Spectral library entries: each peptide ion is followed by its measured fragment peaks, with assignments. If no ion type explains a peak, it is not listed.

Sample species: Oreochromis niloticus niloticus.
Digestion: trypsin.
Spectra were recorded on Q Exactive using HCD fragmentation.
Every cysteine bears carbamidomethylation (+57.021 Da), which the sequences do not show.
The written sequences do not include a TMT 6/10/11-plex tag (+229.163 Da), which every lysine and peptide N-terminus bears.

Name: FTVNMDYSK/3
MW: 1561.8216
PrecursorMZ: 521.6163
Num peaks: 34
104.053 49 imm. M
120.081 6 imm. F
136.076 100 imm. Y
214.119 1 internal-VN
218.096 2 internal-NM-CO
219.080 2 internal-MD-CO
223.108 2 internal-YS-CO
230.171 41 whole tag
246.091 4 internal-NM
247.075 5 internal-MD
251.103 9 internal-YS
349.245 6 a1
361.118 2 internal-NMD
376.277 49 y1
377.240 16 b1
445.298 3 y2-H2O
450.293 4 a2
460.278 7 b2-H2O
463.309 75 y2
478.288 38 b2
549.361 9 a3
559.346 5 b3-H2O
577.356 26 b3
608.364 2 y3-H2O
626.373 30 y3
663.405 6 a4
691.400 45 b4
723.387 3 y4-H2O
741.400 15 y4
794.446 1 a5
822.439 3 b5
872.441 1 y5
920.441 4 b6-NH3
937.467 19 b6
ID confidence: very strong

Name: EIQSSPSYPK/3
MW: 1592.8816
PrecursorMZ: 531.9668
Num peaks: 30
101.071 10 imm. Q
136.076 73 imm. Y
157.097 10 internal-SP-CO
167.081 15 internal-SP-H2O
185.092 13 internal-SP
230.170 40 whole tag
237.167 21 y2(2+)
318.699 2 y3(2+)
331.217 5 a1
359.212 21 b1
376.275 37 y1
410.742 2 y5(2+)
444.302 6 a2
455.319 1 y2-H2O
472.297 21 b2
473.328 100 y2
572.360 3 a3
600.354 20 b3
636.392 8 y3
659.394 8 a4
669.376 14 b4-H2O
687.387 16 b4
723.423 6 y4
746.425 7 a5
756.409 9 b5-H2O
774.419 19 b5
820.474 7 y5
930.512 2 a7
940.493 8 b7-H2O
958.502 4 b7
ID confidence: very strong

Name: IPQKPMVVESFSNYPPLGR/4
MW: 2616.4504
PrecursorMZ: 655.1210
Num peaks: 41
101.071 10 imm. Q
102.055 7 imm. E
120.081 100 imm. F
136.076 73 imm. Y
158.092 5 y1-NH3
175.119 17 y1
183.149 7 internal-PL-CO
201.123 4 internal-VE-CO
202.082 6 internal-SN
207.113 10 internal-SF-CO
211.144 5 internal-PL
221.642 4 y4(2+)
229.100 5 internal-PM
229.118 4 internal-VE
230.170 71 whole tag
232.140 5 y2
235.107 5 internal-SF
270.168 21 y5(2+)
315.259 20 a1
328.169 5 internal-PMV
343.254 45 b1
425.249 4 y4-NH3
442.277 35 y4
463.315 44 b4(2+)
522.302 6 y5-NH3
539.330 75 y5
577.362 28 b6(2+)
583.376 7 internal-PQK
626.896 32 b7(2+)
676.430 20 b8(2+)
702.393 12 y6
740.952 18 b9(2+)
775.462 14 b10-H2O(2+)
784.467 14 b10(2+)
816.436 9 y7
886.441 4 y8-NH3
892.513 6 b12-H2O(2+)
901.517 4 b12(2+)
910.537 5 internal-PQKPMV
958.542 6 b13(2+)
959.038 9 b13(2+) M+1
ID confidence: very strong